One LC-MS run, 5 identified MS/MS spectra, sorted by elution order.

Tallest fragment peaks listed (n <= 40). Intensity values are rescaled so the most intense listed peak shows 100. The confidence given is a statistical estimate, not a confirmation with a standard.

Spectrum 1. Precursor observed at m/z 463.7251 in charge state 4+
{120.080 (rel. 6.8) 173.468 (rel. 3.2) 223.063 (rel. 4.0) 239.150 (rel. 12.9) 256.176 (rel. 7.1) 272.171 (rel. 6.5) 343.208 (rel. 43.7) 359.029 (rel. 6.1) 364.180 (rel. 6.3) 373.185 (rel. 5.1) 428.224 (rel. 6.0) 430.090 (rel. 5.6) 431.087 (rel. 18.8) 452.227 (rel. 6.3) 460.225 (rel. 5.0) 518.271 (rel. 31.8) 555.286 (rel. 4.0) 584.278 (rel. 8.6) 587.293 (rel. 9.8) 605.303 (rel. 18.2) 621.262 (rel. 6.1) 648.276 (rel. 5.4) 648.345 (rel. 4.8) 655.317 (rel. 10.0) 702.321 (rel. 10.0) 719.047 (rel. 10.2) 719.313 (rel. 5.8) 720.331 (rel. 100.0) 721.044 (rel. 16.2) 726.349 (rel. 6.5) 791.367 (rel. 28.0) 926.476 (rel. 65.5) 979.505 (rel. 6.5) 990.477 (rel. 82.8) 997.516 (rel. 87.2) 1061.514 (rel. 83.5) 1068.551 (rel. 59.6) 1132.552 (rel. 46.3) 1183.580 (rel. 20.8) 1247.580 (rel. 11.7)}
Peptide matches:
1) VRFDSDAASQRM[Oxidation]EPRA (high)
Intensity explained: 83% | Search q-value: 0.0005
Peak labels:
{120.080 (rel. 6.8)[b2-NH3++] 173.468 (rel. 3.2)[?] 223.063 (rel. 4.0)[?] 239.150 (rel. 12.9)[b2-NH3] 256.176 (rel. 7.1)[b2] 272.171 (rel. 6.5)[?] 343.208 (rel. 43.7)[y3] 359.029 (rel. 6.1)[?] 364.180 (rel. 6.3)[?] 373.185 (rel. 5.1)[?] 428.224 (rel. 6.0)[?] 430.090 (rel. 5.6)[?] 431.087 (rel. 18.8)[?] 452.227 (rel. 6.3)[y7++] 460.225 (rel. 5.0)[?] 518.271 (rel. 31.8)[b4] 555.286 (rel. 4.0)[y5-CH4SO] 584.278 (rel. 8.6)[?] 587.293 (rel. 9.8)[b5-H2O] 605.303 (rel. 18.2)[b5] 621.262 (rel. 6.1)[?] 648.276 (rel. 5.4)[?] 648.345 (rel. 4.8)[?] 655.317 (rel. 10.0)[?] 702.321 (rel. 10.0)[b6-H2O] 719.047 (rel. 10.2)[?] 719.313 (rel. 5.8)[?] 720.331 (rel. 100.0)[b6] 721.044 (rel. 16.2)[?] 726.349 (rel. 6.5)[?] 791.367 (rel. 28.0)[b7] 926.476 (rel. 65.5)[y8-CH4SO] 979.505 (rel. 6.5)[?] 990.477 (rel. 82.8)[y8] 997.516 (rel. 87.2)[y9-CH4SO] 1061.514 (rel. 83.5)[y9] 1068.551 (rel. 59.6)[y10-CH4SO] 1132.552 (rel. 46.3)[y10] 1183.580 (rel. 20.8)[y11-CH4SO] 1247.580 (rel. 11.7)[y11]}

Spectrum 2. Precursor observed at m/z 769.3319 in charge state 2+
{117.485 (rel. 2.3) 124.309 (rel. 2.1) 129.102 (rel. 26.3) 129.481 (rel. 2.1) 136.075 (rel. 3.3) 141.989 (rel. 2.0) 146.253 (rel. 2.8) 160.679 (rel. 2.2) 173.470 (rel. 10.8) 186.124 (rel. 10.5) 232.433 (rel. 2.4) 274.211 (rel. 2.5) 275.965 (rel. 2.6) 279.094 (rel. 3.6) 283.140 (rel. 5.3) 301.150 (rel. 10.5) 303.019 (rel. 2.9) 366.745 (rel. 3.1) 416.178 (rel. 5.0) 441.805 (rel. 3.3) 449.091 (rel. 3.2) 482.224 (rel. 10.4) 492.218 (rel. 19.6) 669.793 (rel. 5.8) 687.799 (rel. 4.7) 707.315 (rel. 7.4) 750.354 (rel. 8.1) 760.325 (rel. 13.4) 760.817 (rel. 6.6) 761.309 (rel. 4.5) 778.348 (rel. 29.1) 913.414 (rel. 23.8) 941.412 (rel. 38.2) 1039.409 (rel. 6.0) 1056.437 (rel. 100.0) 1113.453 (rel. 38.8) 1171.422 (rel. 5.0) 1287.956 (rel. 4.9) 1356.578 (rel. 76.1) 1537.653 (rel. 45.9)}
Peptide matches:
1) RGYDQSAYDGKDY (high)
Intensity explained: 84% | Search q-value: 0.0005
Peak labels:
{117.485 (rel. 2.3)[?] 124.309 (rel. 2.1)[?] 129.102 (rel. 26.3)[?] 129.481 (rel. 2.1)[?] 136.075 (rel. 3.3)[imm(Y)] 141.989 (rel. 2.0)[?] 146.253 (rel. 2.8)[?] 160.679 (rel. 2.2)[?] 173.470 (rel. 10.8)[?] 186.124 (rel. 10.5)[internal GK] 232.433 (rel. 2.4)[?] 274.211 (rel. 2.5)[?] 275.965 (rel. 2.6)[?] 279.094 (rel. 3.6)[y2-H2O] 283.140 (rel. 5.3)[?] 301.150 (rel. 10.5)[internal DGK] 303.019 (rel. 2.9)[?] 366.745 (rel. 3.1)[?] 416.178 (rel. 5.0)[y7++] 441.805 (rel. 3.3)[?] 449.091 (rel. 3.2)[?] 482.224 (rel. 10.4)[y4] 492.218 (rel. 19.6)[b4] 669.793 (rel. 5.8)[b12-H2O++] 687.799 (rel. 4.7)[?] 707.315 (rel. 7.4)[b6] 750.354 (rel. 8.1)[a7] 760.325 (rel. 13.4)[y6] 760.817 (rel. 6.6)[precursor-NH3++] 761.309 (rel. 4.5)[b7-NH3] 778.348 (rel. 29.1)[b7] 913.414 (rel. 23.8)[a8] 941.412 (rel. 38.2)[b8] 1039.409 (rel. 6.0)[b9-NH3] 1056.437 (rel. 100.0)[b9] 1113.453 (rel. 38.8)[b10] 1171.422 (rel. 5.0)[?] 1287.956 (rel. 4.9)[?] 1356.578 (rel. 76.1)[b12] 1537.653 (rel. 45.9)[precursor]}

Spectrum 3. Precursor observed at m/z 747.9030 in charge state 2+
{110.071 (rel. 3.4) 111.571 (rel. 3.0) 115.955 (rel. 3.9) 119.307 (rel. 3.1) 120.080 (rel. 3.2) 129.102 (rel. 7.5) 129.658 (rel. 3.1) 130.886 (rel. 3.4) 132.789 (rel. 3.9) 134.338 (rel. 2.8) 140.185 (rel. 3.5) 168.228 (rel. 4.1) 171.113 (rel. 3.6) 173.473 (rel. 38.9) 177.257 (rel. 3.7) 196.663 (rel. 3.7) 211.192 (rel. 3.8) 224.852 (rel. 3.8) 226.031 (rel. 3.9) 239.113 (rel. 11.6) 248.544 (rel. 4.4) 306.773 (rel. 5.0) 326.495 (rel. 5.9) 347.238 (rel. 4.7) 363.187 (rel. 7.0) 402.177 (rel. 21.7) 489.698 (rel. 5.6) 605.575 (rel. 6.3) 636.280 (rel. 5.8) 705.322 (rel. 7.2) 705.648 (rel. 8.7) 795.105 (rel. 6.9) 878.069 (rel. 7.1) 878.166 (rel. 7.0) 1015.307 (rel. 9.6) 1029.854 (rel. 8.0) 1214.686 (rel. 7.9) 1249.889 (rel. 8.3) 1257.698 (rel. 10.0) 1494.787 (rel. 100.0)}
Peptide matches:
1) THYYAVAVVKKDT (fairly high)
Intensity explained: 41% | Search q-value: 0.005
Peak labels:
{110.071 (rel. 3.4)[imm(H)] 111.571 (rel. 3.0)[?] 115.955 (rel. 3.9)[?] 119.307 (rel. 3.1)[?] 120.080 (rel. 3.2)[?] 129.102 (rel. 7.5)[?] 129.658 (rel. 3.1)[?] 130.886 (rel. 3.4)[?] 132.789 (rel. 3.9)[?] 134.338 (rel. 2.8)[?] 140.185 (rel. 3.5)[?] 168.228 (rel. 4.1)[?] 171.113 (rel. 3.6)[?] 173.473 (rel. 38.9)[?] 177.257 (rel. 3.7)[?] 196.663 (rel. 3.7)[?] 211.192 (rel. 3.8)[?] 224.852 (rel. 3.8)[?] 226.031 (rel. 3.9)[?] 239.113 (rel. 11.6)[b2] 248.544 (rel. 4.4)[?] 306.773 (rel. 5.0)[?] 326.495 (rel. 5.9)[?] 347.238 (rel. 4.7)[?] 363.187 (rel. 7.0)[y3] 402.177 (rel. 21.7)[b3] 489.698 (rel. 5.6)[?] 605.575 (rel. 6.3)[?] 636.280 (rel. 5.8)[b5] 705.322 (rel. 7.2)[?] 705.648 (rel. 8.7)[?] 795.105 (rel. 6.9)[?] 878.069 (rel. 7.1)[?] 878.166 (rel. 7.0)[?] 1015.307 (rel. 9.6)[?] 1029.854 (rel. 8.0)[?] 1214.686 (rel. 7.9)[?] 1249.889 (rel. 8.3)[?] 1257.698 (rel. 10.0)[?] 1494.787 (rel. 100.0)[precursor]}

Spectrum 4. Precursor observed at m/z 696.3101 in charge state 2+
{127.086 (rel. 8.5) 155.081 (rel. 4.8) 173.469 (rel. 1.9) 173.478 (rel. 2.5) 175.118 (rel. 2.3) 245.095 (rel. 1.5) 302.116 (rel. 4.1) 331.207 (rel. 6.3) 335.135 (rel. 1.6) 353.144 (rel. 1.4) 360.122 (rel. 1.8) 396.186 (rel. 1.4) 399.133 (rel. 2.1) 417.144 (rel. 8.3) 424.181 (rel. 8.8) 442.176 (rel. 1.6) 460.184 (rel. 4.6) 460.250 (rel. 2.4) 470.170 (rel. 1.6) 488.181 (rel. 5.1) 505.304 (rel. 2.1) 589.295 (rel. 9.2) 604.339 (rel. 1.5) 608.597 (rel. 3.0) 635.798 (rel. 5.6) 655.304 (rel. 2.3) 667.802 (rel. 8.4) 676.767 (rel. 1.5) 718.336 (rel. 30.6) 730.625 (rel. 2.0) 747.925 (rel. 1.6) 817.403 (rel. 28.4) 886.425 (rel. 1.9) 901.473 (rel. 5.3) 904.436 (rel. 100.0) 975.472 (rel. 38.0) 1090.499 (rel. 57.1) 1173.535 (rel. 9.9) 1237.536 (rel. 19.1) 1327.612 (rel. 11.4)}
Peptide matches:
1) GPM[Oxidation]DASVEEEGVR (high)
Intensity explained: 90% | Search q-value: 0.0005
Peak labels:
{127.086 (rel. 8.5)[a2] 155.081 (rel. 4.8)[b2] 173.469 (rel. 1.9)[?] 173.478 (rel. 2.5)[?] 175.118 (rel. 2.3)[y1] 245.095 (rel. 1.5)[internal PM[Oxidation]] 302.116 (rel. 4.1)[b3] 331.207 (rel. 6.3)[y3] 335.135 (rel. 1.6)[?] 353.144 (rel. 1.4)[b4-CH4SO] 360.122 (rel. 1.8)[internal PM[Oxidation]D] 396.186 (rel. 1.4)[?] 399.133 (rel. 2.1)[b4-H2O] 417.144 (rel. 8.3)[b4] 424.181 (rel. 8.8)[b5-CH4SO] 442.176 (rel. 1.6)[?] 460.184 (rel. 4.6)[a5] 460.250 (rel. 2.4)[y4] 470.170 (rel. 1.6)[b5-H2O] 488.181 (rel. 5.1)[b5] 505.304 (rel. 2.1)[?] 589.295 (rel. 9.2)[y5] 604.339 (rel. 1.5)[?] 608.597 (rel. 3.0)[?] 635.798 (rel. 5.6)[y12-CH4SO++] 655.304 (rel. 2.3)[?] 667.802 (rel. 8.4)[y12++] 676.767 (rel. 1.5)[?] 718.336 (rel. 30.6)[y6] 730.625 (rel. 2.0)[?] 747.925 (rel. 1.6)[?] 817.403 (rel. 28.4)[y7] 886.425 (rel. 1.9)[y8-H2O] 901.473 (rel. 5.3)[?] 904.436 (rel. 100.0)[y8] 975.472 (rel. 38.0)[y9] 1090.499 (rel. 57.1)[y10] 1173.535 (rel. 9.9)[y11-CH4SO] 1237.536 (rel. 19.1)[y11] 1327.612 (rel. 11.4)[?]}

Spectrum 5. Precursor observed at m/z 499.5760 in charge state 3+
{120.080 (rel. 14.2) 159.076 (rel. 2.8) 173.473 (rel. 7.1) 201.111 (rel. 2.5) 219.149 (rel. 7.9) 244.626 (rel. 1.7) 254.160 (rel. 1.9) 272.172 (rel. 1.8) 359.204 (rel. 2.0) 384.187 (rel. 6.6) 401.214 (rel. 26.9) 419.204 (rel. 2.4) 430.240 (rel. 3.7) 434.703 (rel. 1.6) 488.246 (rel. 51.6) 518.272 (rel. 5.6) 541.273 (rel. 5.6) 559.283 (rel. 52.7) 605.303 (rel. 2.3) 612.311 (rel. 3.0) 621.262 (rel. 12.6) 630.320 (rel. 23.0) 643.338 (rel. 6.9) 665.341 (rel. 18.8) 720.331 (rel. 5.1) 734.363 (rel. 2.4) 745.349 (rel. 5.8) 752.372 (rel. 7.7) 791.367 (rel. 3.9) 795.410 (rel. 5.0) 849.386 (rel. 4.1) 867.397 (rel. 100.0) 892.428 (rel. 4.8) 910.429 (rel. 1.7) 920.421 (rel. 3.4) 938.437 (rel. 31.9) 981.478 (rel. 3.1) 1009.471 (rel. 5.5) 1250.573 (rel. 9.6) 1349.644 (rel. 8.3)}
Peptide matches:
1) FVRFDSDAASPRE (high)
Intensity explained: 86% | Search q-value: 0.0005
Peak labels:
{120.080 (rel. 14.2)[imm(F)] 159.076 (rel. 2.8)[internal AS] 173.473 (rel. 7.1)[?] 201.111 (rel. 2.5)[y3++] 219.149 (rel. 7.9)[a2] 244.626 (rel. 1.7)[y4++] 254.160 (rel. 1.9)[internal PR] 272.172 (rel. 1.8)[?] 359.204 (rel. 2.0)[?] 384.187 (rel. 6.6)[y3-NH3] 401.214 (rel. 26.9)[y3] 419.204 (rel. 2.4)[internal RFD] 430.240 (rel. 3.7)[?] 434.703 (rel. 1.6)[?] 488.246 (rel. 51.6)[y4] 518.272 (rel. 5.6)[internal VRFD] 541.273 (rel. 5.6)[y5-H2O] 559.283 (rel. 52.7)[y5] 605.303 (rel. 2.3)[?] 612.311 (rel. 3.0)[y6-H2O] 621.262 (rel. 12.6)[?] 630.320 (rel. 23.0)[y6] 643.338 (rel. 6.9)[?] 665.341 (rel. 18.8)[b5] 720.331 (rel. 5.1)[?] 734.363 (rel. 2.4)[b6-H2O] 745.349 (rel. 5.8)[y7] 752.372 (rel. 7.7)[b6] 791.367 (rel. 3.9)[?] 795.410 (rel. 5.0)[?] 849.386 (rel. 4.1)[b7-H2O] 867.397 (rel. 100.0)[b7] 892.428 (rel. 4.8)[?] 910.429 (rel. 1.7)[?] 920.421 (rel. 3.4)[b8-H2O] 938.437 (rel. 31.9)[b8] 981.478 (rel. 3.1)[a9] 1009.471 (rel. 5.5)[b9] 1250.573 (rel. 9.6)[y11] 1349.644 (rel. 8.3)[?]}

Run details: Source organism: Homo sapiens. Sample details: material: B lymphoblastoid cells (EBV-transformed), HLA-DQ8 immunopurified peptides; extract: anti-HLA-DQ immunoaffinity, acid elution. Note that the peptides were measured with no protease digestion. Instrument = Orbitrap Fusion.